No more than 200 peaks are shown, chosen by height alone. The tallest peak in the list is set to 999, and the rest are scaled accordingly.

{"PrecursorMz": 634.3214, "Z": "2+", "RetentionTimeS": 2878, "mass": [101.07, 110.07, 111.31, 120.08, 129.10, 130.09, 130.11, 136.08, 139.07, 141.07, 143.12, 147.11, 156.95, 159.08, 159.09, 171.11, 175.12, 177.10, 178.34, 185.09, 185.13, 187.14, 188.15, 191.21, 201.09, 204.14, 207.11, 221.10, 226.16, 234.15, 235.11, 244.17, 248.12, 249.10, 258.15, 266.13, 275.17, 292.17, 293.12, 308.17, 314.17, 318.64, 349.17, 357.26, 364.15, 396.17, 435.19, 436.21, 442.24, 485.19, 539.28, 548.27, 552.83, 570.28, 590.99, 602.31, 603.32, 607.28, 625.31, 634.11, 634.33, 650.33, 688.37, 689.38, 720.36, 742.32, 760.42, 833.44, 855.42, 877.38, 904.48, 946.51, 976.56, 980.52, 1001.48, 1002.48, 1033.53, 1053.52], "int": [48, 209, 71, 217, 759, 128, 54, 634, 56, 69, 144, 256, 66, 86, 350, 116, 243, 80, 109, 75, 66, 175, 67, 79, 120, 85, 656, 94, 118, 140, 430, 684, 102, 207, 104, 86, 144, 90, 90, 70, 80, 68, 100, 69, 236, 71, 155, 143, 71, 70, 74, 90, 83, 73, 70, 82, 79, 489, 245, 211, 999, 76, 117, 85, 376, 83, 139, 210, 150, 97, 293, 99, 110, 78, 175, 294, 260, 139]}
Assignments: y1-H2O+ 129.10, a2+ 207.11, imm(Y) 136.08, y6+ 607.28, b2+ 235.11, y7+ 720.36, y9+ 904.48, y10+ 1033.53, y1+ 147.11, precursor-H2O++ 625.31, b3+ 364.15, y8+ 833.44, b4+ 435.19, y4+ 436.21, y2+ 234.15, y1-NH3+ 130.09, y3+ 349.17, b5+ 548.27, internal EAL 314.17, y1-H2O+ iso1 130.11
Peptide: AYEALLGNSN(+0.98)SK, very high, 98%
Modified residues: deamidation on N10
Monoisotopic mass: 1266.6092 Da

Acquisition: Proteolysis was carried out with trypsin. How were the spectra acquired? On Orbitrap Fusion Lumos, using HCD.